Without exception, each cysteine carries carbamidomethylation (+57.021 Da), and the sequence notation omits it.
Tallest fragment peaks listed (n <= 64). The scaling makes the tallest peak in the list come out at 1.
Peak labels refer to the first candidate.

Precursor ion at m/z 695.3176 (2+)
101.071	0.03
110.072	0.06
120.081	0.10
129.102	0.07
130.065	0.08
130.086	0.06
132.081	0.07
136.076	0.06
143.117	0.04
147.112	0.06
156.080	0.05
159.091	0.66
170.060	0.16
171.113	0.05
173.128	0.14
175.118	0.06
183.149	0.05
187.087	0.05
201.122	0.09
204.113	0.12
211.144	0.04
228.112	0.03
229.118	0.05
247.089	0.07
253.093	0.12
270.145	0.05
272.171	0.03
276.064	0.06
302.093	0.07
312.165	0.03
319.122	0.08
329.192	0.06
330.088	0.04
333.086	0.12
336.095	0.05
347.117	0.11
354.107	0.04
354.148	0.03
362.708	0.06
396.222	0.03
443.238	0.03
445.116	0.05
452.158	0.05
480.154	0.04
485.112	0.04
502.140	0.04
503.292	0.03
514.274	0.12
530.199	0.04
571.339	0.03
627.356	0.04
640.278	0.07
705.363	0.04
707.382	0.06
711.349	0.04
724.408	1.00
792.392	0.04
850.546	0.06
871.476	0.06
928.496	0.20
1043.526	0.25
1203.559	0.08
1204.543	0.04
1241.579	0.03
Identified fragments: {"y_1 +R": 175.118, "y_2 +P": 272.171, "y_3 +G": 329.192, "y_4 +N": 443.238, "y_5 +A": 514.274, "y_6 +I": 627.356, "y_7 +P": 724.408, "y_7^2+": 362.708, "y_8 +F": 871.476, "y_9 +G": 928.496, "y_10 +D": 1043.526, "y_11 +C": 1203.559, "b_2 +WC": 347.117, "y_3-17": 312.165, "y_7-17": 707.382, "a_2": 319.122, "int(PI-28)": 183.149, "int(PI)": 211.144, "int(CD)": 276.064, "int(CDG)": 333.086, "int(PIAN)": 396.222, "int(CDGF)": 480.154, "immonium F": 120.081, "immonium W": 159.091}
Rank 1: WCDGFPIANGPR
Posterior probability: 0.90
Mods: only the fixed ones
Precursor error: -6.4 ppm
Share of listed intensity explained: 59%
Bonds covered: 11 of 11
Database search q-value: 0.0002
Source protein: Carbonic anhydrase (CAHZ, B5X3I8)
Location: 16-27
Precursor neutral mass: 1388.621 Da
Order not shown by the fragments: none

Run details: Taxon: Salmo salar. Sample conditions: material: blood serum. The digest was prepared with trypsin. Mass spectrometer: Q Exactive. Fragmentation method: HCD.